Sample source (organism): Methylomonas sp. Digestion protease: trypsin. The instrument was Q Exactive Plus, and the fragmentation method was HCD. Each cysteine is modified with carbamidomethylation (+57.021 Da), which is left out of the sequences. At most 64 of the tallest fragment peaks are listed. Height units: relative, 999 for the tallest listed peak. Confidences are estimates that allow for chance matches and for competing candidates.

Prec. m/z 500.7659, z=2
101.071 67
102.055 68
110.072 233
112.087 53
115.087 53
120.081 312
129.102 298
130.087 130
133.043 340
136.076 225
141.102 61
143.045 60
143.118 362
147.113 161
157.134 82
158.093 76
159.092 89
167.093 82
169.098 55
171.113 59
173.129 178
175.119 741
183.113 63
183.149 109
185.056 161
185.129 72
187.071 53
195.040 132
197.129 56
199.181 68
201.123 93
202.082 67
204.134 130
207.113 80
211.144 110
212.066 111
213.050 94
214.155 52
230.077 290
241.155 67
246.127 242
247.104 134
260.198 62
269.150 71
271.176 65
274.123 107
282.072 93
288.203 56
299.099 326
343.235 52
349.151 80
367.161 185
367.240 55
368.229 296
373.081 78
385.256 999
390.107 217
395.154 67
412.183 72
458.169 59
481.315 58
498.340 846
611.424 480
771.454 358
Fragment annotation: 175.119 (y1), 288.203 (y2), 385.256 (y3), 498.340 (y4), 611.424 (y5), 771.454 (y6), 230.077 (b2), 390.107 (b3), 158.093 (y1-NH3), 271.176 (y2-NH3), 368.229 (y3-NH3), 481.315 (y4-NH3), 212.066 (b2-H2O), 213.050 (b2-NH3), 373.081 (b3-NH3), 202.082 (a2), 183.149 (internal IP-CO), 211.144 (internal IP), 246.127 (internal CI-CO), 274.123 (internal CI), 112.087 (imm. R-NH3), 133.043 (imm. C(cam))
Possible sequences: {"DNCIIPLR": "99%"}
Modified residues: only the fixed ones
Molecular formula: C42H73N13O13S
Monoisotopic mass: 999.5172 Da
Measured neutral mass: 999.517 Da
Residues whose order the peaks leave open: D1-N2